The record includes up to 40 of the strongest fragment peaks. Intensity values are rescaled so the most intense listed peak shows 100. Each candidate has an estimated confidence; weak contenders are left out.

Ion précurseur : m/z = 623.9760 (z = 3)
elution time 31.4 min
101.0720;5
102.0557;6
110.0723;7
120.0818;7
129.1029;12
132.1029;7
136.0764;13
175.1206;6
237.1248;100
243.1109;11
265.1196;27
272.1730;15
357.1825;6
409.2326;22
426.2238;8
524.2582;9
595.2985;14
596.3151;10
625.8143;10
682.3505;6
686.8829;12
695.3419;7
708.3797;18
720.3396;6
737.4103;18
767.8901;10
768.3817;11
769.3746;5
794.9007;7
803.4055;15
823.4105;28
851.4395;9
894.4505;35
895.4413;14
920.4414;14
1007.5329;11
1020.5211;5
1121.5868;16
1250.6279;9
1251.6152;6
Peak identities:
y1: 175.1206
y2: 272.1730
y3: 409.2326
y4: 524.2582
y5: 595.2985
y6: 708.3797
y7: 823.4105
y8: 894.4505
y9: 1007.5329
y10: 1121.5868
y11: 1250.6279
y11^2: 625.8143
y12^2: 682.3505
y14^2: 767.8901
y15^2: 803.4055
b2: 265.1196
y15-NH3^2: 794.9007
a2: 237.1248
internal AGN: 243.1109
imm. E: 102.0557
imm. H: 110.0723
imm. Y: 136.0764
Interpretation: TYAGNLENLADLADHPR - 99%
PTMs: none
Precursor error: +2.4 ppm
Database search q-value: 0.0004
Observed mass: 1868.906 Da

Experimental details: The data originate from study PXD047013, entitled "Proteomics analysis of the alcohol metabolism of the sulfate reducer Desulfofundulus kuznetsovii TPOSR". Taxonomy: Desulfofundulus sp. TPOSR. Enzyme used for proteolysis: trypsin. Peptides were fragmented with HCD and the spectra were recorded on Orbitrap Exploris 480.